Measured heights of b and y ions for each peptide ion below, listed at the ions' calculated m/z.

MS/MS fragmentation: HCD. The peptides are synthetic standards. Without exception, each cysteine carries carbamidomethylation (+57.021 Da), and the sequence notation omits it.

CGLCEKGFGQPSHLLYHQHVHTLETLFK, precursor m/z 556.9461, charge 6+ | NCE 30
147.113 100 y1
218.059 31 b2
294.181 69 y2
331.143 42 b3
407.265 10 y3
508.313 59 y4
551.623 9 y13 3+
612.840 17 y10 2+
637.356 69 y5
672.699 36 y16 3+
734.060 68 y18 3+
745.399 31 y12 2+
750.440 35 y6
826.931 29 y13 2+
851.487 16 y7
940.015 29 y15 2+
988.546 14 y8

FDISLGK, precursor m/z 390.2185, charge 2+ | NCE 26
147.113 9 y1
204.134 51 y2
259.171 2 y5 2+
263.103 49 b2
317.218 31 y3
376.187 2 b3
404.250 73 y4
463.219 2 b4
517.334 97 y5
576.303 1 b5
632.361 100 y6

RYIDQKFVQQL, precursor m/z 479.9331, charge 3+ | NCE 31
132.102 51 y1
260.160 8 y2
320.172 28 b2
433.256 39 b3
476.256 73 b7 2+
525.790 64 b8 2+
548.283 100 b4
589.819 12 b9 2+
676.341 63 b5
804.436 33 b6

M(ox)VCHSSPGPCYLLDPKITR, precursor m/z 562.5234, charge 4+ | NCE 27
175.119 4 y1
276.167 3 y2
307.703 100 y5 2+
316.120 2 b5 2+
359.636 6 b6 2+
365.216 2 y6 2+
389.251 10 y3
421.758 2 y7 2+
436.673 6 b8 2+
459.252 23 y11 3+
478.300 7 y8 2+
510.610 58 y13 3+
517.346 5 y4
559.832 13 y9 2+
565.215 2 b10 2+
614.398 24 y5
631.233 3 b5
639.847 12 y10 2+
646.746 3 b11 2+
667.661 6 y17 3+
688.374 36 y11 2+
700.684 3 y18 3+
703.289 2 b12 2+
716.884 20 y12 2+
718.265 26 b6
729.425 8 y6
765.411 32 y13 2+
808.927 3 y14 2+
842.509 9 y7
852.443 2 y15 2+
872.339 14 b8
955.594 2 y8
1118.657 2 y9

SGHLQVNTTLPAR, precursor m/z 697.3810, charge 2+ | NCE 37
175.119 13 y1
246.156 1 y2
282.120 100 b3
343.209 22 y3
395.204 21 b4
456.293 6 y4
523.262 15 b5
557.341 6 y5
622.331 5 b6
625.354 3 y11 2+
653.865 1 y12 2+
658.388 8 y6
736.374 2 b7
772.431 30 y7
837.421 1 b8
871.500 32 y8
999.558 53 y9
1112.642 33 y10

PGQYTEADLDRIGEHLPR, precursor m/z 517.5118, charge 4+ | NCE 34
155.081 48 b2
175.119 88 y1
261.661 16 y4 2+
272.172 66 y2
283.140 51 b3
385.256 30 y3
402.563 25 y10 3+
411.235 8 y7 2+
440.905 7 y11 3+
446.203 26 b4
464.585 23 y12 3+
489.286 43 y8 2+
522.315 31 y4
541.281 10 y14 3+
546.799 45 y9 2+
599.292 9 b16 3+
603.341 54 y10 2+
638.322 8 y16 3+
660.855 85 y11 2+
696.373 100 y12 2+
708.379 17 y6
760.894 59 y13 2+
773.363 19 b14 2+
811.418 57 y14 2+
821.463 15 y7
892.950 34 y15 2+